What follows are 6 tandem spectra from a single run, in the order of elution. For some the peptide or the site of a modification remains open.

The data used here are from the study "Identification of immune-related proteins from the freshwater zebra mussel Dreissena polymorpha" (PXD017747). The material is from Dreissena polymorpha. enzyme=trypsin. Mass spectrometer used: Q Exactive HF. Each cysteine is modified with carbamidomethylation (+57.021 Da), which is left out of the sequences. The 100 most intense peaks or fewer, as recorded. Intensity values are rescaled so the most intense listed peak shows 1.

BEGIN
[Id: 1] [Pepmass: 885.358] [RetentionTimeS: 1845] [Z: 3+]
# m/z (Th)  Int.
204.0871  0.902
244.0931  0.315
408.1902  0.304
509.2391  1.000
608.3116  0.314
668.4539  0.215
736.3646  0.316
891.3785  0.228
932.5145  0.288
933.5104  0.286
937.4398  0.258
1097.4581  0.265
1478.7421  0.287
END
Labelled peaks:
m/z 244.09: b3+
m/z 408.19: y3+
m/z 509.24: y4+
m/z 608.31: y5+
m/z 736.36: y7+
m/z 891.38: b8+
m/z 937.44: y9+
m/z 1097.46: y10+
Proposed peptide: DGAQFKDECNTCQCSNGAVTCTK isolated at M+3 (50%); else DGAQFKDECN(deam)TCQCSNGAVTCTK isolated at M+2 (30%); else DGAQFKDECNTCQ(deam)CSNGAVTCTK isolated at M+2 (5%)

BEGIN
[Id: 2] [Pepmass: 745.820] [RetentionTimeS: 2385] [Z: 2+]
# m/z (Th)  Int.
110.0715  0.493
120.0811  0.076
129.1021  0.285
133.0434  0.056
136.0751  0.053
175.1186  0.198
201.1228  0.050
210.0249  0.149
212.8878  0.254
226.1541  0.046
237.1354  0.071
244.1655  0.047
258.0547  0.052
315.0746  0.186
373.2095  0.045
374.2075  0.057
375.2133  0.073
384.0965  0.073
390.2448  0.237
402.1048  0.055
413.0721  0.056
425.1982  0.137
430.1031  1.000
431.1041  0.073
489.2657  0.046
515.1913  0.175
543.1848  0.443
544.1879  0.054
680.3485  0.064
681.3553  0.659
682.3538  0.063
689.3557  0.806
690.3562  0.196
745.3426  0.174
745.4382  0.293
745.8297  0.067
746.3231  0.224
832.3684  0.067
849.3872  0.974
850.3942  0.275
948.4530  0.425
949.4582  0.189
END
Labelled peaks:
m/z 133.04: a1+
m/z 175.12: y1+
m/z 258.05: b2+
m/z 315.07: b3+
m/z 390.24: y3+
m/z 402.10: a4+
m/z 413.07: b4-NH3+
m/z 425.20: y7++
m/z 430.10: b4+
m/z 431.10: b4+ isotope
m/z 515.19: a5+
m/z 543.18: b5+
m/z 544.19: b5+ isotope
m/z 689.36: y6+
m/z 690.36: y6+ isotope
m/z 849.39: y7+
m/z 850.39: y7+ isotope
m/z 948.45: y8+
m/z 949.46: y8+ isotope
Proposed peptide: CN(-nh3)GDLVCPSDKSR (75%)

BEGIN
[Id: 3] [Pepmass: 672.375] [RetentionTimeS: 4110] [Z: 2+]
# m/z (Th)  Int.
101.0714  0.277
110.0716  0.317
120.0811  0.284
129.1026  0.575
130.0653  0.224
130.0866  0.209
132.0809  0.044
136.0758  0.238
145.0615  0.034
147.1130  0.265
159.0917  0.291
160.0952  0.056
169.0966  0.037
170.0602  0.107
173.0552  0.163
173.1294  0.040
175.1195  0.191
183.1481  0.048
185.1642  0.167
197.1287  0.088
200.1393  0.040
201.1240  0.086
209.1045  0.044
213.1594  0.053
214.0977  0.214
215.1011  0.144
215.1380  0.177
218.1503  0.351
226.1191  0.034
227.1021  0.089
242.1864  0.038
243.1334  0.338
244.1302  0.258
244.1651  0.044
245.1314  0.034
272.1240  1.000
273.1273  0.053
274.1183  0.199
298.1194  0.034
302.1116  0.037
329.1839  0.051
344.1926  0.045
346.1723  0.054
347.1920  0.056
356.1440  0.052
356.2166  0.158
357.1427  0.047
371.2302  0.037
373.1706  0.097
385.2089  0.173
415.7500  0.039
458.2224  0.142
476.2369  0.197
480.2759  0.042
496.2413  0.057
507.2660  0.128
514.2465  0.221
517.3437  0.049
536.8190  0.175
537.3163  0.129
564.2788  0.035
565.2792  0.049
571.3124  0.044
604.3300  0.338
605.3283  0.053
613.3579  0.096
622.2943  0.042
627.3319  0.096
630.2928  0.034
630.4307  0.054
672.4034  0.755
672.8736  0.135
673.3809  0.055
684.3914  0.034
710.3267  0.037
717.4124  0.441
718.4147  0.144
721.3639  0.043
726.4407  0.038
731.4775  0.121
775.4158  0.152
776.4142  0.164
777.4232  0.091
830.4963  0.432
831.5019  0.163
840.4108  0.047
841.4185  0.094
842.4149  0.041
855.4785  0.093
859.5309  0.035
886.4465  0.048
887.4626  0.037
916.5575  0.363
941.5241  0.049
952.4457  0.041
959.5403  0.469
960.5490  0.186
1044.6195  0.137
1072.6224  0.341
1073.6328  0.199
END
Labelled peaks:
m/z 129.10: y1-H2O+
m/z 130.09: y1-NH3+
m/z 145.06: a2+
m/z 147.11: y1+
m/z 173.06: b2+
m/z 185.16: internal-VL-CO
m/z 200.14: y2-H2O+
m/z 201.12: y2-NH3+
m/z 213.16: internal-VL
m/z 215.14: internal-LE-CO
m/z 218.15: y2+
m/z 242.19: internal-IK
m/z 243.13: internal-LE
m/z 244.13: a3+
m/z 245.13: a3+ isotope
m/z 272.12: b3+
m/z 273.13: b3+ isotope
m/z 329.18: y3-H2O+
m/z 347.19: y3+
m/z 356.22: internal-LEI
m/z 371.23: internal-IKE
m/z 385.21: b4+
m/z 415.75: y7++
m/z 458.22: y4-H2O+
m/z 476.24: y4+
m/z 480.28: y8++
m/z 496.24: b5-H2O+
m/z 514.25: b5+
m/z 536.82: y9++
m/z 537.32: y9++ isotope
m/z 604.33: y5+
m/z 605.33: y5+ isotope
m/z 627.33: b6+
m/z 717.41: y6+
m/z 718.41: y6+ isotope
m/z 830.50: y7+
m/z 831.50: y7+ isotope
m/z 941.52: y8-H2O+
m/z 959.54: y8+
m/z 960.55: y8+ isotope
m/z 1072.62: y9+
m/z 1073.63: y9+ isotope
Proposed peptide: N(deam)GVLEIIKEEAK (99%)
Modifications: deamidation on N1
Elemental formula: C59H102N14O21
Bond coverage: 10 of 11
Residues whose order the peaks leave open: N1-G2

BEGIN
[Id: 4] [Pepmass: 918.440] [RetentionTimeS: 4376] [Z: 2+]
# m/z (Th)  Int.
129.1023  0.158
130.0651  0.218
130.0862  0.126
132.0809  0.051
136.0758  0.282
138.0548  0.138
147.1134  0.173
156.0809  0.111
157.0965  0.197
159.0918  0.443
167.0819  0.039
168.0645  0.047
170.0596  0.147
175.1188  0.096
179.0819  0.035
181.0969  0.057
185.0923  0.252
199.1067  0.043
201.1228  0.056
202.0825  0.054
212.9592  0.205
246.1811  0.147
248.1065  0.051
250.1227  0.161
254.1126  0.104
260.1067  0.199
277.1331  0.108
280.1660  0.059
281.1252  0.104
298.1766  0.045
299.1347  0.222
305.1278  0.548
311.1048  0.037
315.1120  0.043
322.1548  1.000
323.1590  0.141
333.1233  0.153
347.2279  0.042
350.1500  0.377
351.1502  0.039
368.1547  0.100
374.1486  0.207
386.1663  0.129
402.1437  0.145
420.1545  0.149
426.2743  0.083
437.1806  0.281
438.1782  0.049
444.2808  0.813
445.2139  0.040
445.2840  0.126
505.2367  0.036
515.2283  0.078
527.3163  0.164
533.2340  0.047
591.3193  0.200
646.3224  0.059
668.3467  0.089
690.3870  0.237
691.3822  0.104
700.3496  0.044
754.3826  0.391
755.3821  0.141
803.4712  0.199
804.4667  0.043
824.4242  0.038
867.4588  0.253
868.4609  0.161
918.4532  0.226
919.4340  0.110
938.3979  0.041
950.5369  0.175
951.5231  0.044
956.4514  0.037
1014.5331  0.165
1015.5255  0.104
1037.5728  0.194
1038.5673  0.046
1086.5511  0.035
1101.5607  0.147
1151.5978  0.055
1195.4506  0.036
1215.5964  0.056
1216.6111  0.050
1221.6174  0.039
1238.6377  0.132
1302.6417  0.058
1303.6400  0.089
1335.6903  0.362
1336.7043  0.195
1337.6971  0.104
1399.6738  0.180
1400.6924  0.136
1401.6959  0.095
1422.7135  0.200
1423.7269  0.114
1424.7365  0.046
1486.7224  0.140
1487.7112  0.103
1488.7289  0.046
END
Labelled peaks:
m/z 129.10: y1-H2O+
m/z 130.09: y1-NH3+
m/z 136.08: immonium Y
m/z 147.11: y1+
m/z 157.10: internal-SP-CO
m/z 159.09: immonium W
m/z 167.08: internal-SP-H2O
m/z 181.10: internal-PT-H2O
m/z 185.09: internal-SP
m/z 199.11: internal-PT
m/z 201.12: internal-TV
m/z 202.08: internal-SN
m/z 246.18: y2+
m/z 280.17: internal-PTV-H2O
m/z 281.13: internal-PSN-H2O
m/z 298.18: internal-PTV
m/z 299.13: internal-PSN
m/z 311.10: internal-YM(ox)
m/z 322.15: a2+
m/z 323.16: a2+ isotope
m/z 347.23: y3+
m/z 350.15: b2+
m/z 351.15: b2+ isotope
m/z 386.17: internal-SPSN
m/z 426.27: y4-H2O+
m/z 437.18: b3+
m/z 444.28: y4+
m/z 445.21: internal-M(ox)PTV
m/z 445.28: y4+ isotope
m/z 527.32: y5-CH4SO+
m/z 533.23: internal-PSNSF
m/z 591.32: y5+
m/z 646.32: internal-PSNSFI
m/z 668.35: y12-CH4SO++
m/z 700.35: y12++
m/z 754.38: y6+
m/z 755.38: y6+ isotope
m/z 867.46: y7+
m/z 868.46: y7+ isotope
m/z 950.54: y8-CH4SO+
m/z 1014.53: y8+
m/z 1101.56: y9+
m/z 1215.60: y10+
m/z 1238.64: y11-CH4SO+
m/z 1302.64: y11+
m/z 1303.64: y11+ isotope
m/z 1335.69: y12-CH4SO+
m/z 1336.70: y12-CH4SO+ isotope
m/z 1337.70: y12-CH4SO+ 2nd isotope
m/z 1399.67: y12+
m/z 1486.72: y13+
Proposed peptide: WYSPSNSFIYM(ox)PTVK (75%)

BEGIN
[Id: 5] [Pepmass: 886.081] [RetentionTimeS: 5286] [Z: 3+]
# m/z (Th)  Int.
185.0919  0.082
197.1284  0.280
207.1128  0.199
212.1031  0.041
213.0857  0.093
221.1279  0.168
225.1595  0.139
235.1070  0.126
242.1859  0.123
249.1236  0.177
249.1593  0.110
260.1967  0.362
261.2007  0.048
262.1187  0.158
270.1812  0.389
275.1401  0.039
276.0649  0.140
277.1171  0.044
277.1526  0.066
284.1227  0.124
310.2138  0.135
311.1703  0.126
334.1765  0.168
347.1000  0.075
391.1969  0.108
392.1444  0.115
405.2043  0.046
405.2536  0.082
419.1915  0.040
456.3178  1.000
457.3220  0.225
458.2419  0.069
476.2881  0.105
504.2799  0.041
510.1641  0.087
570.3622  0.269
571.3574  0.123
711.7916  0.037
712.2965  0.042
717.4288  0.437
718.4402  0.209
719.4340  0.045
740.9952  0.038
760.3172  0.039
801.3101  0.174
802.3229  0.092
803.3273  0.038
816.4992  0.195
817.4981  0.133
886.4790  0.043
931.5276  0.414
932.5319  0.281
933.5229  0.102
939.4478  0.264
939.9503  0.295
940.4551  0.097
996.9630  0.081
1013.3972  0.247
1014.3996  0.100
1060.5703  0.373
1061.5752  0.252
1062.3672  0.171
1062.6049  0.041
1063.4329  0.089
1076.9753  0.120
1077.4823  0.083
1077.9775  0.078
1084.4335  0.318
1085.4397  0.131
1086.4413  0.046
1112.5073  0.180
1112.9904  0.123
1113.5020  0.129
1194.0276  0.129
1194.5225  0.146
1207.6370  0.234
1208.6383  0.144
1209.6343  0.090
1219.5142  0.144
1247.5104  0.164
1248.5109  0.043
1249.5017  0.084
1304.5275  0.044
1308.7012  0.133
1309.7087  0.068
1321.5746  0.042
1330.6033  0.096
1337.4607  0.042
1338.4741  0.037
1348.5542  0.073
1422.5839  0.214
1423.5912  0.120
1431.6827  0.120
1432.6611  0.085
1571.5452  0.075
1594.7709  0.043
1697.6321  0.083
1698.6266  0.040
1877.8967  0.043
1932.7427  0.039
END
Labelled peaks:
m/z 185.09: internal-DP-CO
m/z 197.13: internal-PV
m/z 207.11: internal-YA-CO
m/z 212.10: internal-NP
m/z 213.09: internal-DP
m/z 221.13: internal-TF-CO
m/z 235.11: internal-YA
m/z 242.19: a3+
m/z 249.12: internal-TF
m/z 249.16: internal-IY-CO
m/z 260.20: y2+
m/z 261.20: y2+ isotope
m/z 262.12: internal-FN
m/z 270.18: b3+
m/z 276.06: internal-CD
m/z 277.12: internal-FE
m/z 277.15: internal-IY
m/z 310.21: internal-PVI
m/z 311.17: internal-NPV
m/z 334.18: internal-GIY
m/z 347.10: internal-ACD
m/z 392.14: internal-FED
m/z 456.32: y4+
m/z 457.32: y4+ isotope
m/z 458.24: internal-VFNP
m/z 476.29: a5+
m/z 504.28: b5+
m/z 510.16: internal-YACD
m/z 570.36: y5+
m/z 717.43: y6+
m/z 816.50: y7+
m/z 817.50: y7+ isotope
m/z 931.53: y8+
m/z 932.53: y8+ isotope
m/z 939.45: y16++
m/z 939.95: y16++ isotope
m/z 940.46: y16++ 2nd isotope
m/z 996.96: y17++
m/z 1013.40: b9+
m/z 1014.40: b9+ isotope
m/z 1060.57: y9+
m/z 1061.58: y9+ isotope
m/z 1076.98: y18++
m/z 1077.48: y18++ isotope
m/z 1077.98: y18++ 2nd isotope
m/z 1084.43: b10+
m/z 1085.44: b10+ isotope
m/z 1086.44: b10+ 2nd isotope
m/z 1112.51: y19++
m/z 1194.03: y20++
m/z 1194.52: y20++ isotope
m/z 1207.64: y10+
m/z 1208.64: y10+ isotope
m/z 1209.63: y10+ 2nd isotope
m/z 1219.51: a11+
m/z 1247.51: b11+
m/z 1248.51: b11+ isotope
m/z 1308.70: y11+
m/z 1309.71: y11+ isotope
m/z 1348.55: b12+
m/z 1877.90: y16+
Proposed peptide: VGIYACDPDAYTTFEDVFNPVIK plus a sodium ion in place of a proton (+21.982 Da), site not determined (90%)

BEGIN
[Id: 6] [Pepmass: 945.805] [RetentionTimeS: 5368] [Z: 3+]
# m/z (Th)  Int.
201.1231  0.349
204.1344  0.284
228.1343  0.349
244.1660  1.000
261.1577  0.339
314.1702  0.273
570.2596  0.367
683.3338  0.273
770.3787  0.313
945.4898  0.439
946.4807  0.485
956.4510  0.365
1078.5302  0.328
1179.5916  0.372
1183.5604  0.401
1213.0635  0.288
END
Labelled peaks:
m/z 201.12: b2+
m/z 570.26: y4+
m/z 683.33: y5+
m/z 770.38: y6+
m/z 956.45: y7+
m/z 1078.53: y8-CH4SO+
Proposed peptide: VTPLPGTGHSQEFLEVWWSIFM(ox)EK isolated at M+1 (55%)